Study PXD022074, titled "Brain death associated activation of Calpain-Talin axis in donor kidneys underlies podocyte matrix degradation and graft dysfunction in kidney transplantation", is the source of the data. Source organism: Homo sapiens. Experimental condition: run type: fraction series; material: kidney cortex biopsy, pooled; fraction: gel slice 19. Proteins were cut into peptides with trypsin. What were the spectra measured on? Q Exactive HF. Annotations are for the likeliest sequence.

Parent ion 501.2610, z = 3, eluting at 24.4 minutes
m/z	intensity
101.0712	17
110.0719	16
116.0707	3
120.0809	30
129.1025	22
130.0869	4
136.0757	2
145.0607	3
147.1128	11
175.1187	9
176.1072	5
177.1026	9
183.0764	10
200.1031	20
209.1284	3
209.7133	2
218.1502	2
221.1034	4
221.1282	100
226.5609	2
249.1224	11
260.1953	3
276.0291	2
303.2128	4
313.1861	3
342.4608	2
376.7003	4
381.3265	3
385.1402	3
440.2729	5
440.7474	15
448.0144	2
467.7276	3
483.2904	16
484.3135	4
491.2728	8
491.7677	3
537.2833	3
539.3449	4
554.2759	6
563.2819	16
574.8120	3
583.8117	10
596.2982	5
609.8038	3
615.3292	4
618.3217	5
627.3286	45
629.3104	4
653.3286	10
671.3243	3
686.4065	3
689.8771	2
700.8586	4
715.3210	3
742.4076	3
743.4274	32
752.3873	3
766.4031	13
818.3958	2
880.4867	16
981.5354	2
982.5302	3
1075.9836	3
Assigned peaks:
101.0712 → Imm-Q
110.0719 → Imm-H
120.0809 → Imm-F
129.1025 → y1-H2O+
130.0869 → y1-NH3+
145.0607 → int. SG
147.1128 → y1+
221.1282 → a2+
249.1224 → b2+
303.2128 → y2+
440.2729 → y3+
440.7474 → y7++
491.2728 → y8++
539.3449 → y4+
574.8120 → y10-H2O++
583.8117 → y10++
618.3217 → y11-H2O++
627.3286 → y11++
686.4065 → y5+
700.8586 → y12++
743.4274 → y6+
880.4867 → y7+
981.5354 → y8+
982.5302 → y8+ M+1
Candidate: TFSGQTHGFVHRK
Reliability: very strong, 99%
Not ruled out: nothing close
Mass error: +1.7 ppm
Matched intensity: 65%
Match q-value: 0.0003
From protein: Carboxymethylenebutenolidase homolog (CMBL, Q96DG6)
Protein positions: 206-218
Precursor neutral mass: 1500.761 Da